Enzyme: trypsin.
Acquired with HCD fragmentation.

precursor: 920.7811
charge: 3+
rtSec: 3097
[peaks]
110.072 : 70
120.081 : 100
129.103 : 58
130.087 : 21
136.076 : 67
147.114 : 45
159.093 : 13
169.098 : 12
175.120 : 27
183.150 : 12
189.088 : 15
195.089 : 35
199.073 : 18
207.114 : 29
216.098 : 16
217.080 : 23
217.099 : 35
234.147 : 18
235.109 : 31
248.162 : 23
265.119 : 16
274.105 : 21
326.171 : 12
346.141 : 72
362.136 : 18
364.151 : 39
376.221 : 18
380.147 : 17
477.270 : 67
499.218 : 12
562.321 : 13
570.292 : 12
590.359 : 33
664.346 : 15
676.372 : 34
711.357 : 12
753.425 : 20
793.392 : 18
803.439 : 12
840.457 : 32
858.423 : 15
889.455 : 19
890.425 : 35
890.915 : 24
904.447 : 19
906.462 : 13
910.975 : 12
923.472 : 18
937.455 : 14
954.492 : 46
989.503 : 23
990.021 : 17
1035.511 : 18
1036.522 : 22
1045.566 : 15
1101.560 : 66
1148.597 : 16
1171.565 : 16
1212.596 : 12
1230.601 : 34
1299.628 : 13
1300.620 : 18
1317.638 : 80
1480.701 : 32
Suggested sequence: SEGFNTFSLGDALGVTQHHDAVTGTAK (probable)
PTMs: none; Molecular formula: C119H182N34O42; Theoretical neutral mass: 2759.3151 Da; Mass error: +2.3 ppm; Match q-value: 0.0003
Fragment annotation:
120.081,imm. F
110.072,imm. H
477.270,y5
129.103,y1-H2O
147.114,y1
217.080,b2
989.503,y20 2+
1036.522,y10
274.105,b3
130.087,y1-NH3
889.455,y18 2+
199.073,b2-H2O
376.221,y4
189.088,a2
711.357,y14 2+